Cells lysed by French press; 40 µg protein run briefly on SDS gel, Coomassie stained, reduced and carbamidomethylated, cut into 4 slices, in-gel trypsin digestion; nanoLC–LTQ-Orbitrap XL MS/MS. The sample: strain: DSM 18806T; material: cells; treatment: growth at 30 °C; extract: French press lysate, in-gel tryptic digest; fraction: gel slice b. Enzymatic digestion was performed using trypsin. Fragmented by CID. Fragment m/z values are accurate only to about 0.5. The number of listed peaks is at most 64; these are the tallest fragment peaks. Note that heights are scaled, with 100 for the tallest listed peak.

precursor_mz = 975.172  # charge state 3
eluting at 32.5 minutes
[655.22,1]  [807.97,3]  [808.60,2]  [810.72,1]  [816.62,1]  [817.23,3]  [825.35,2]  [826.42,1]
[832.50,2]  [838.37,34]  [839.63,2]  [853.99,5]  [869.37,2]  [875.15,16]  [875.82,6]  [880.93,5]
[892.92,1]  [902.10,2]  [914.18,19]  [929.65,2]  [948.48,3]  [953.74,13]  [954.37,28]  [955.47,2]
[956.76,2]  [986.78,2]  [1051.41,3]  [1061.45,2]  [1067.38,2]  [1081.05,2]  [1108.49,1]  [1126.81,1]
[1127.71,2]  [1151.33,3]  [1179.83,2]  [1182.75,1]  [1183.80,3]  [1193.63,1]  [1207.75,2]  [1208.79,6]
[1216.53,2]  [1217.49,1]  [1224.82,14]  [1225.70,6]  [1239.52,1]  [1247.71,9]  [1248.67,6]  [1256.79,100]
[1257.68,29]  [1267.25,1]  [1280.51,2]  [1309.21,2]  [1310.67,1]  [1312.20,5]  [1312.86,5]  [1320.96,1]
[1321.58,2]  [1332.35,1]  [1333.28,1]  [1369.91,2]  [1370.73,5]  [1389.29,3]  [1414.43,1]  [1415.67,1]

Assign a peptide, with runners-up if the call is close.
AIVQPGGSIKDQDSIEM(ox)ANKYGITMLK, probability 95%

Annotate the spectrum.
- 953.74: y(8)
- 807.97: y(14)^2+
- 1179.83: y(21)^2+
- 1256.79: y(23)^2+
- 838.37: y(23)^3+
- 880.93: y(24)^3+
- 914.18: y(25)^3+
- 1216.53: b(23)^2+
- 1389.29: b(26)^2+
- 1247.71: y(23)-H2O^2+
- 875.15: y(24)-H2O^3+ or y(24)-NH3^3+

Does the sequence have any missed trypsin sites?
2, on the C-terminal side of K10 and K20.